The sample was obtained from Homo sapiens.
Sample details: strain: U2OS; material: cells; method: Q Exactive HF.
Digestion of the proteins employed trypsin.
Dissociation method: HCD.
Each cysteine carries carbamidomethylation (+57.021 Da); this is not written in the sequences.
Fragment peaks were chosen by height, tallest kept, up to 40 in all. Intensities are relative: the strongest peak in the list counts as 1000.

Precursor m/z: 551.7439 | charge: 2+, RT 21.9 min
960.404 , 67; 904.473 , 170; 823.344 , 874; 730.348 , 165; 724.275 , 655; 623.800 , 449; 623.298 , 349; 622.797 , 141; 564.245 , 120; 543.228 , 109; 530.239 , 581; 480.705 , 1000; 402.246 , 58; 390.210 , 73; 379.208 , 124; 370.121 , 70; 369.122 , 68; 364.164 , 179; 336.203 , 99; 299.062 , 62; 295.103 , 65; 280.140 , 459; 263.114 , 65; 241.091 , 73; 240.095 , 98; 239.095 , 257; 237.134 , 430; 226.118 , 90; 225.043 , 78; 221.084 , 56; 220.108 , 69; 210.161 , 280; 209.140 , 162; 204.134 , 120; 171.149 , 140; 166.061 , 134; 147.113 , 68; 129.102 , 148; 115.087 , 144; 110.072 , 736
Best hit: (+43.01)-VHVCAECGK (99%)
Elemental formula: C43H71N15O15S2
Calculated mass: 1101.4695 Da
Precursor mass error: +3.4 ppm
Share of listed intensity explained: 59%
Residues the ladder does not order: A5-E6
What each peak is: 110.072 [Imm-H]; 115.087 [a1]; 129.102 [y1-H2O]; 147.113 [y1]; 204.134 [y2]; 209.140 [internal HV-CO]; 237.134 [internal HV]; 280.140 [b2]; 364.164 [y3]; 379.208 [b3]; 480.705 [y8²⁺]; 543.228 [p-NH3²⁺]; 564.245 [y5]; 724.275 [y6]; 823.344 [y7]; 960.404 [y8]